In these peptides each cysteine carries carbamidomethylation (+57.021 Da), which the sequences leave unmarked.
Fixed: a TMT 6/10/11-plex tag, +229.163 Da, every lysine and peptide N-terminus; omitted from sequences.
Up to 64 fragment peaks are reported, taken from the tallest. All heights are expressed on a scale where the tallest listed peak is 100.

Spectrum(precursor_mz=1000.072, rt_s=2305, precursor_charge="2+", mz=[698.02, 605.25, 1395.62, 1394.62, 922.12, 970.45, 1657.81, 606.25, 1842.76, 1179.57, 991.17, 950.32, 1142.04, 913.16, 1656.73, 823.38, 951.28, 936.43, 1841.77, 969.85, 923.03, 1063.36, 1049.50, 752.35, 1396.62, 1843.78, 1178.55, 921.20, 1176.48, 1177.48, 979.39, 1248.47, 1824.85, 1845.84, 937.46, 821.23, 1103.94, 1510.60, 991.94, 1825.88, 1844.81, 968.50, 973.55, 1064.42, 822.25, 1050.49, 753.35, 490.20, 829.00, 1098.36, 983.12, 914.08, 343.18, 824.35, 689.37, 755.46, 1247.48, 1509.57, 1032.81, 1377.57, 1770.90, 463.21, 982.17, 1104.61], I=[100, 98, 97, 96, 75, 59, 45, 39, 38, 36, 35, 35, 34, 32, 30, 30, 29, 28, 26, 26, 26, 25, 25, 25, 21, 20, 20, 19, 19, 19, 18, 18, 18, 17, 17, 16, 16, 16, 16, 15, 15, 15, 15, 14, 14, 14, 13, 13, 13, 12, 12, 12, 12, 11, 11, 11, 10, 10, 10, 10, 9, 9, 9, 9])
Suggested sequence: IFDSEEILAGYKR 99%
Modifications: only the fixed ones
Intensity explained: 56%
Backbone bonds with an ion: 9 of 12
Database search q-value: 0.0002
Source protein: Asparagine--tRNA ligase, cytoplasmic (NARS1, O43776)
Observed mass: 1998.129 Da
Order not fixed by the main ion series: S4-E5, G10-K12
What each peak is: 698.02 y10++, 605.25 b3, 1395.62 y10 isotope, 1394.62 y10, 606.25 b3 isotope, 991.17 parent-H2O++, 950.32 b6, 913.16 b12++, 1656.73 y12, 823.38 y5, 936.43 y6, 1063.36 b7, 1049.50 y7, 752.35 y4, 1178.55 y8, 1176.48 b8, 1824.85 b12, 937.46 y6 isotope, 821.23 b5, 1825.88 b12 isotope, 1064.42 b7 isotope, 1050.49 y7 isotope, 753.35 y4 isotope, 490.20 b2, 829.00 y12++, 343.18 b1, 824.35 y5 isotope, 755.46 y11++, 1247.48 b9, 1509.57 y11, 1377.57 y10-NH3

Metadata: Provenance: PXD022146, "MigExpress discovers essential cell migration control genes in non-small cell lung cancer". Organism of origin: Homo sapiens. Sample details: material: cultured cells (cell lysate); medium: RPMI with 10% FBS. Peptides were produced with trypsin as the protease. Note that the data were acquired on Orbitrap Fusion Lumos with CID fragmentation. Expect fragment mass errors of up to 0.5 m/z.